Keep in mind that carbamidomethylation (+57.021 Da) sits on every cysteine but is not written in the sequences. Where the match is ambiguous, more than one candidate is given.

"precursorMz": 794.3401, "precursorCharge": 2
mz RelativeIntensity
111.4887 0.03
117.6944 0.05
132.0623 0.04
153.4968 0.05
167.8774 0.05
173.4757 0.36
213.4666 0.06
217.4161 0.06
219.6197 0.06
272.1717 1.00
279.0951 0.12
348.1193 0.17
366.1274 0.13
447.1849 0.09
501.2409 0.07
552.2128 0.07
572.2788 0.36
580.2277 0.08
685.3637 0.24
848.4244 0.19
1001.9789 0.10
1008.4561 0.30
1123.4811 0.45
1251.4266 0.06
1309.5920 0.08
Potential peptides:
1) YDSVDCYIANDPR, firm, 99%
PTMs: only the fixed ones; Formula: C67H98N18O25S; Cleavages seen: 9 of 12; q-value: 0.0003; Protein: Glutamate--cysteine ligase (gcs1, B6JX60); Organism: Schizosaccharomyces japonicus
Interpreted peaks: 272.1717 is y2, 1123.4811 is y9, 572.2788 is y5, 1008.4561 is y8, 685.3637 is y6, 848.4244 is y7, 348.1193 is b3-H2O, 366.1274 is b3, 279.0951 is b2, 447.1849 is b4-H2O, 580.2277 is b5, 1309.5920 is y11, 501.2409 is y4, 552.2128 is internal DCYI

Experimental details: Sample from Schizosaccharomyces japonicus. Conditions of this sample: material: vegetative cells; genotype: Pab2-TurboID fusion; treatment: bait: Pab2-TurboID proximity labeling; extract: streptavidin enrichment of biotinylated proteins. The protease used was trypsin. MS2 spectra: HCD, acquired on Orbitrap Fusion.